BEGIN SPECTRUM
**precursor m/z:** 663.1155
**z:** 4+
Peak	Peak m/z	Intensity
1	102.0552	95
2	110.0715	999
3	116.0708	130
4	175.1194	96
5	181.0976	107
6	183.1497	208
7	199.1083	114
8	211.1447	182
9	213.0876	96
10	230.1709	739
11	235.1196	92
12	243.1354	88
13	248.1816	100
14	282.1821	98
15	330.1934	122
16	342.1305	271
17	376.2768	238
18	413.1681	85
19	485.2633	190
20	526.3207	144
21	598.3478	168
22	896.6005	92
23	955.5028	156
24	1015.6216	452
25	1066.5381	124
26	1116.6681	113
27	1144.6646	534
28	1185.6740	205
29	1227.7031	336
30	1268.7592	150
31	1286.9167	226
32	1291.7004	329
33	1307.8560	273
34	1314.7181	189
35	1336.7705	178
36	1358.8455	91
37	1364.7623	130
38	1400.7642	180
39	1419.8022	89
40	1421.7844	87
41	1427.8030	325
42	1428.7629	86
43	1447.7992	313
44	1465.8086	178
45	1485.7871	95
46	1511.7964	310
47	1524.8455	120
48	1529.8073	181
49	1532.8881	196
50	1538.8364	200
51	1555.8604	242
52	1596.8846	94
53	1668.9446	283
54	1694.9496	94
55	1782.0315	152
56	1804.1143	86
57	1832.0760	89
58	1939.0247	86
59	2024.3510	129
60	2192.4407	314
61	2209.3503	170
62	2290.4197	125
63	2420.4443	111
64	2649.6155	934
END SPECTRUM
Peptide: HPLHLLEDAVTK[+229.1629]PELRPC[+57.0215]PTP
Confidence: 0.90
Close rivals: none in contention
Mods: a TMT 6/10/11-plex tag on K12 and carbamidomethylation on C18
Chemical formula: C116[13C]4H194N31[15N]O33S
Share of listed intensity explained: 25%
Cleavages seen: 8 of 20
Protein: Agrin (AGRN, O00468)
Position in protein: 2048-2068
Protein's organism: Homo sapiens
Neutral mass: 2648.433 Da
Order not shown by the fragments: H1-P2, L3-H4, E7-D8, A9-V10, T11-K12, P13-T20
Fragment annotation:
- 116.07: y1+
- 1066.54: y9+
- 1524.85: y11+
- 1694.95: y13+
- 1939.02: y15+
- 235.12: b2+
- 485.26: b4+
- 243.14: b4++
- 598.35: b5+
- 955.50: b8+
- 199.11: y2-H2O+
- 330.19: b3-H2O+
- 102.06: Imm-E
- 110.07: Imm-H
- 230.17: cleaved tag

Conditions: Sample source (organism): Homo sapiens. Conditions of this sample: strain: iPSC line with NKX2-1 GFP and SFTPC tdTomato reporters; material: iPSC-derived alveolar epithelial type 2 cells; genotype: doxycycline-inducible KRAS G12D in AAVS1; extract: whole proteome; tmt mix: doxycycline vs vehicle. Proteolysis was carried out with trypsin. Measured on Q Exactive HF-X. Multiply charged fragments may be listed at their singly charged m/z, since the data were charge-deconvoluted.